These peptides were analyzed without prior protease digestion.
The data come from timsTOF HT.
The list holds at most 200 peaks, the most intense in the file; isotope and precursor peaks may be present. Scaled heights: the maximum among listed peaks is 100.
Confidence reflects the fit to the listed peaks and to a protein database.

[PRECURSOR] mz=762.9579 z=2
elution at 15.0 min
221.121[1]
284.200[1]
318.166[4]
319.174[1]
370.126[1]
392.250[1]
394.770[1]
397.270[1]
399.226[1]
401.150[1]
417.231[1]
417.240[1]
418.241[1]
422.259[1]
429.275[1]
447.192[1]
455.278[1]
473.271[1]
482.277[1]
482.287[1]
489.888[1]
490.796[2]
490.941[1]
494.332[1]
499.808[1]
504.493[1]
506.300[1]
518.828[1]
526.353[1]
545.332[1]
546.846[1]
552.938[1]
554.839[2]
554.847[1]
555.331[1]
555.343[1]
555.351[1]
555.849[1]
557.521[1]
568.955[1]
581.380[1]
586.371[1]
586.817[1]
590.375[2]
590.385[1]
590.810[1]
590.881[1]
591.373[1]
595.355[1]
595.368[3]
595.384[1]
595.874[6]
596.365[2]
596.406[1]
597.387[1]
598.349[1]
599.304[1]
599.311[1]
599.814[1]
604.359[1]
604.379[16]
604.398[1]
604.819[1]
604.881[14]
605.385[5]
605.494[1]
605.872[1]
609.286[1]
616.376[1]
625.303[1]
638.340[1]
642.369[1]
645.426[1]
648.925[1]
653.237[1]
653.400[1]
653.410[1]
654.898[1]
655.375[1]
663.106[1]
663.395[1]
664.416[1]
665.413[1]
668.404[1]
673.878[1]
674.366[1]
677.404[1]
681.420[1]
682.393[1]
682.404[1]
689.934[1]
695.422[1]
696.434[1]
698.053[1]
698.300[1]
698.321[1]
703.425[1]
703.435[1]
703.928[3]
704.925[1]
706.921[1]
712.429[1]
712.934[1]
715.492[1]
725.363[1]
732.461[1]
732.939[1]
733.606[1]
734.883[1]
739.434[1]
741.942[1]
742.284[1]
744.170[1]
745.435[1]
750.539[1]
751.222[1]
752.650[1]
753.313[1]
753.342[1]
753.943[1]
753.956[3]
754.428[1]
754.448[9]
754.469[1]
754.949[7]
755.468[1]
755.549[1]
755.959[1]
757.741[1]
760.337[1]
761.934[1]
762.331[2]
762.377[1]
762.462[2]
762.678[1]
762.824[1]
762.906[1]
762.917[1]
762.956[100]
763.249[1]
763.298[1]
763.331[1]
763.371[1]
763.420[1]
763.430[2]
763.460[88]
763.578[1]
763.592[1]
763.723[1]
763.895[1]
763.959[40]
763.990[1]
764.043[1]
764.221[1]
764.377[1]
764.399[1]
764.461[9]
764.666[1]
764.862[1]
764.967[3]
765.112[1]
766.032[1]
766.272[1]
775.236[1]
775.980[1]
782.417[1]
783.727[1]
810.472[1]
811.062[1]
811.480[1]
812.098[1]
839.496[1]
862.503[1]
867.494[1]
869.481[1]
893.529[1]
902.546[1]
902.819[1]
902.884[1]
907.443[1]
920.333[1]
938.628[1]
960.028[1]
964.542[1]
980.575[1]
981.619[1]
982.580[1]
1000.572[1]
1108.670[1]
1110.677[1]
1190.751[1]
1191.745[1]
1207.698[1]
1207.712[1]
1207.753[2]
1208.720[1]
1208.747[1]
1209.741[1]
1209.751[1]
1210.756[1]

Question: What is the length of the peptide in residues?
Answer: Number of residues: 13.

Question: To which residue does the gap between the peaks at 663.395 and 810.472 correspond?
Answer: The spacing comes out at 147.077. That corresponds to phenylalanine (F), residue mass 147.068.

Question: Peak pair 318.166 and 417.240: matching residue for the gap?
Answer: A residue mass of 99.068, that of valine (V), matches the observed gap of 99.074.

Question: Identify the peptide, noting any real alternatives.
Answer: QLRKHFGIKVPTT
Certainty: 0.99

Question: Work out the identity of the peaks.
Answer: 318.166 = y3 | 417.240 = y4 | 545.332 = y5 | 862.503 = y8 | 526.353 = b4 | 663.395 = b5 | 810.472 = b6 | 867.494 = b7 | 980.575 = b8 | 490.796 = b8^2 | 1108.670 = b9 | 554.839 = b9^2 | 1207.753 = b10 | 604.379 = b10^2 | 703.425 = b12^2 | 399.226 = y4-H2O | 555.331 = y10-H2O^2 | 482.277 = b8-NH3^2 | 595.368 = b10-H2O^2 | 839.496 = a7 | 753.943 = p-H2O^2 | 754.448 = p-NH3^2 | 762.956 = p^2 | 418.241 = y4 isotope | 555.343 = b9^2 isotope | 555.849 = b9^2 2nd isotope | 604.881 = b10^2 isotope | 605.385 = b10^2 2nd isotope | 754.949 = p-NH3^2 isotope | 1208.747 = b10 isotope | 1209.741 = b10 2nd isotope | 1209.751 = b10 2nd isotope | 1210.756 = b10 3rd isotope

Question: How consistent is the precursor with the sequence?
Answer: Computed m/z 762.9541, giving +5.0 ppm error.